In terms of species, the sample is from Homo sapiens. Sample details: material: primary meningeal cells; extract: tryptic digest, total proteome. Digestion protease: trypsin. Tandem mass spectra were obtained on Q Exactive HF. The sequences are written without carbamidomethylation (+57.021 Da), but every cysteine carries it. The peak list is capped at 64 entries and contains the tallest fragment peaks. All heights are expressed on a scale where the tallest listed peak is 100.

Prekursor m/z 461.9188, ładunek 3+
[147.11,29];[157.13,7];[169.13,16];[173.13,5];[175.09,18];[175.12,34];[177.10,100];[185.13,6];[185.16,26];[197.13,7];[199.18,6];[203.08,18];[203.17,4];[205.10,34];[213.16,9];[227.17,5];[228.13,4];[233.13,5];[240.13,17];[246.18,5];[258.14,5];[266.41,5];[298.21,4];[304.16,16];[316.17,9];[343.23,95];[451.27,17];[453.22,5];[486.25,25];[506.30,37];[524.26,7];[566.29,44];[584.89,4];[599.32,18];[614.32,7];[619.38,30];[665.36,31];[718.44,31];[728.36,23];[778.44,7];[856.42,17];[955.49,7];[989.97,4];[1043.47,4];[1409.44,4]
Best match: MALLVQELSSHR [high]
Formula: C59H102N18O18S | Calculated mass: 1382.7340 Da | Precursor error: +0.4 ppm | Backbone bonds with an ion: 8 of 11 | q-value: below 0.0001 | Protein: Steroid receptor RNA activator 1 (SRA1, Q9HD15) | Residues: 149-160 | Species: Homo sapiens | Measured neutral mass: 1382.735 Da | Order taken from the database: M1-A2, S9-H11
Ions assigned:
175.09	a_2+
175.12	y_1+
203.08	b_2+
298.21	int. ALL
316.17	b_3+
486.25	y_4+
599.32	y_5+
728.36	y_6+
856.42	y_7+
955.49	y_8+